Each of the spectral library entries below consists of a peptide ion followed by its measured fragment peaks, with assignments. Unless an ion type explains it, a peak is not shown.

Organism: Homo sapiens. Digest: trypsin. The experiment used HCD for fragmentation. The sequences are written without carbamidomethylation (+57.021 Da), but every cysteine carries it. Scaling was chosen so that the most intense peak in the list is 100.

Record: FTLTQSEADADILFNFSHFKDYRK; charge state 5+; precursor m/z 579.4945
<pre>
101.072: 10.7 immonium Q
102.056: 25.0 immonium E
110.073: 7.0 immonium H
120.082: 85.9 immonium F
136.077: 11.6 immonium Y
159.078: 19.9 internal AD-CO
187.073: 30.0 internal AD
187.145: 7.5 internal TL-CO
189.089: 13.8 internal SE-CO
199.073: 14.0 internal SE-H2O
215.141: 10.7 internal TL
217.083: 22.1 internal SE
221.130: 17.9 a2
230.115: 6.8 internal TQ
231.115: 14.3 b2-H2O
249.126: 22.5 b2
262.121: 9.3 internal FN
300.157: 7.8 internal ADI
302.100: 23.5 internal DAD
344.200: 18.3 b3-H2O
373.138: 18.9 internal ADAD
415.187: 7.8 internal DADI
445.248: 18.8 b4-H2O
463.260: 14.1 b4
466.281: 54.0 y3
496.921: 7.6 y11+++
540.789: 9.4 y8++
541.287: 9.5 y8++ iso1
573.309: 6.6 b5-H2O
581.316: 6.6 y4
591.315: 9.6 b5
614.322: 19.4 y9++
660.335: 7.5 b6-H2O
662.831: 7.5 y10-NH3++
671.344: 48.1 y10++
709.403: 7.2 y5
736.367: 13.1 y11-NH3++
744.878: 100.0 y11++
792.907: 7.4 y12-NH3++
801.422: 79.5 y12++
856.476: 12.1 y6
857.964: 21.6 y13++
915.478: 26.7 y14++
950.998: 14.2 y15++
993.537: 8.4 y7
1008.509: 10.3 y16++
1044.036: 8.9 y17++
1080.565: 10.6 y8
1161.513: 6.6 b11-H2O
1179.532: 6.9 b11
</pre>
Estimated confidence: firm

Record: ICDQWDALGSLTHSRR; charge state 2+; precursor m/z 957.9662
<pre>
175.119: 25.0 y1
244.093: 5.2 internal DQ
246.126: 3.2 a2
274.122: 12.3 b2
276.064: 6.5 internal CD
389.149: 9.1 b3
404.123: 11.4 internal CDQ
418.252: 4.5 y3
513.794: 5.4 y9++
517.207: 8.0 b4
538.283: 5.4 y4-NH3
540.308: 4.8 y10-H2O++
540.799: 4.0 y10-NH3++
549.312: 100.0 y10++
590.201: 3.9 internal CDQW
606.825: 6.1 y11++
639.331: 7.2 y5-NH3
699.866: 7.0 y12++
703.285: 4.3 b5
752.418: 3.7 y6-NH3
754.889: 14.1 y13-H2O++
755.381: 18.0 y13-NH3++
763.894: 78.6 y13++
818.313: 7.1 b6
821.404: 10.5 y14++
839.447: 4.3 y7-NH3
861.353: 2.8 a7
889.350: 4.8 b7
892.912: 4.3 y15-NH3++
896.469: 23.2 y8-NH3
901.421: 8.9 y15++
913.493: 6.1 y8
948.958: 19.8 prec-H2O++
949.452: 25.2 prec-NH3++
1009.554: 8.7 y9-NH3
1080.590: 10.9 y10-NH3
1097.615: 14.4 y10
1195.614: 12.2 y11-NH3
1212.641: 2.8 y11
1381.696: 9.6 y12-NH3
1624.775: 4.8 y14-NH3
1740.808: 6.8 b15
</pre>
Estimated confidence: firm

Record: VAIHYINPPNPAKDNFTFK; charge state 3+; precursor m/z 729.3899
<pre>
110.072: 88.0 immonium H
120.081: 90.0 immonium F
129.102: 100.0 y1-H2O
130.086: 34.2 y1-NH3
136.076: 83.8 immonium Y
141.102: 12.3 internal PA-CO
143.118: 17.4 a2
147.113: 59.9 y1
169.097: 11.3 internal PA
171.113: 28.2 b2
200.140: 10.5 internal AK
212.103: 21.9 internal NP
228.134: 14.7 internal IN
230.077: 20.0 internal DN
251.150: 15.7 internal IH
273.133: 11.4 internal HY-CO
294.181: 37.3 y2
301.129: 22.7 internal HY
309.156: 37.0 internal NPP
393.262: 13.5 a4
406.225: 10.7 b7++
414.215: 15.9 internal IHY
421.255: 25.3 b4
528.255: 20.4 internal HYIN
534.280: 25.9 y9++
584.319: 30.4 b5
634.989: 21.0 y16+++
656.340: 15.6 y5
679.840: 11.9 y12-NH3++
688.354: 69.6 y12++
697.404: 18.1 b6
745.374: 15.1 y13++
771.362: 19.6 y6
801.911: 10.4 y14++
811.446: 66.7 b7
883.447: 18.8 y15++
899.461: 17.3 y7
952.483: 13.4 y8-H2O
1067.549: 35.9 y9
</pre>
Estimated confidence: good

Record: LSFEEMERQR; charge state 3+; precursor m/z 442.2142
<pre>
112.087: 1.3 immonium R-NH3
120.081: 19.3 immonium F
173.128: 8.9 a2
175.118: 10.0 y1
201.123: 7.6 b2
207.112: 10.1 internal SF-CO
230.142: 5.3 y3++
235.107: 1.9 internal SF
249.123: 5.0 internal FE-CO
277.118: 2.5 internal FE
294.667: 1.1 y4++
303.175: 2.3 y2
360.183: 5.5 y5++
424.704: 15.2 y6++
459.277: 1.9 y3
480.221: 4.1 y7-H2O++
489.228: 12.0 y7++
554.247: 2.0 y8-NH3++
562.760: 67.8 y8++
597.270: 6.6 y9-H2O++
606.276: 100.0 b5
702.339: 2.2 y5-NH3
831.378: 5.9 y6-NH3
</pre>
Estimated confidence: firm